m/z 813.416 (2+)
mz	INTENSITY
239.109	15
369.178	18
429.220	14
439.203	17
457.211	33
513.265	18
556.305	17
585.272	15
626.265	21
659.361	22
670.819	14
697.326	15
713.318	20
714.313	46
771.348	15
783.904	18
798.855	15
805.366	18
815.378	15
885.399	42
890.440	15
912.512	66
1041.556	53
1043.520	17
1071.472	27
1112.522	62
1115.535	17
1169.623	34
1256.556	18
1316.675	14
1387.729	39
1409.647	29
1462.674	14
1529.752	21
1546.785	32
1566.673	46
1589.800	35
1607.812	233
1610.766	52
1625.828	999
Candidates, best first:
* HTAFQEGPVLELER (99%)
Molecular formula: C72H112N20O23; Explained intensity: 17%; Neutral mass: 1624.817 Da; Stretches of unproven order: H1-T2, P8-V9, L10-R14
Fragment assignments:
* 659.361 = y5
* 912.512 = y8
* 1041.556 = y9
* 1169.623 = y10
* 1316.675 = y11
* 1387.729 = y12
* 239.109 = b2
* 457.211 = b4
* 585.272 = b5
* 714.313 = b6
* 771.348 = b7
* 439.203 = b4-H2O
* 429.220 = a4

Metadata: Sample: Mus musculus. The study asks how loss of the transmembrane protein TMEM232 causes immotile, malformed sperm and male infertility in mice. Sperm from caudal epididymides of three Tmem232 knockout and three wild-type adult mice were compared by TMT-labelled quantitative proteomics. Enzyme used for proteolysis: trypsin. Measurements were performed with timsTOF Pro as the instrument. Where isotope peaks gave a fragment's charge, it was converted to its singly charged m/z.